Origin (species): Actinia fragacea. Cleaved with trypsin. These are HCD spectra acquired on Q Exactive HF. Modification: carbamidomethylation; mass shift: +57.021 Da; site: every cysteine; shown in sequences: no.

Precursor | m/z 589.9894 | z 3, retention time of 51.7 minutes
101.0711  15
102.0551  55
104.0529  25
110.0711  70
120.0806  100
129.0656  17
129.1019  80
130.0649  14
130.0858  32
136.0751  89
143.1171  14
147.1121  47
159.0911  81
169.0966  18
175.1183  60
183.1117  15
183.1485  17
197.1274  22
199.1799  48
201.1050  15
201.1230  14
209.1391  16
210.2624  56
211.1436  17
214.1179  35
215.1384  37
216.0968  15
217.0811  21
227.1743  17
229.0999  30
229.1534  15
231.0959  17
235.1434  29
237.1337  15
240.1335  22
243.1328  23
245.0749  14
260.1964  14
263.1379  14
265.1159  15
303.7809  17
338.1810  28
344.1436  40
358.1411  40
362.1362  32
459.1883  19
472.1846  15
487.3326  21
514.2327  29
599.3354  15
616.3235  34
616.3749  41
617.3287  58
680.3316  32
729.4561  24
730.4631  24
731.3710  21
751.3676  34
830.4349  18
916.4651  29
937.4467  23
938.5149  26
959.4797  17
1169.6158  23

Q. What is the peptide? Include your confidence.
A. ILEKDPLEVNPMEIK - very high

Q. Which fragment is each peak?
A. immonium E = 102.0551; immonium M = 104.0529; y1-H2O+ = 129.1019; y1-NH3+ = 130.0858; y1+ = 147.1121; a2+ = 199.1799; b2+ = 227.1743; y2+ = 260.1964; PME internal = 358.1411; NPME internal = 472.1846; b5+ = 599.3354; b11-NH3++ = 616.3235; y5+ = 617.3287; y6+ = 731.3710; y7+ = 830.4349; b8+ = 938.5149; y8+ = 959.4797; y10+ = 1169.6158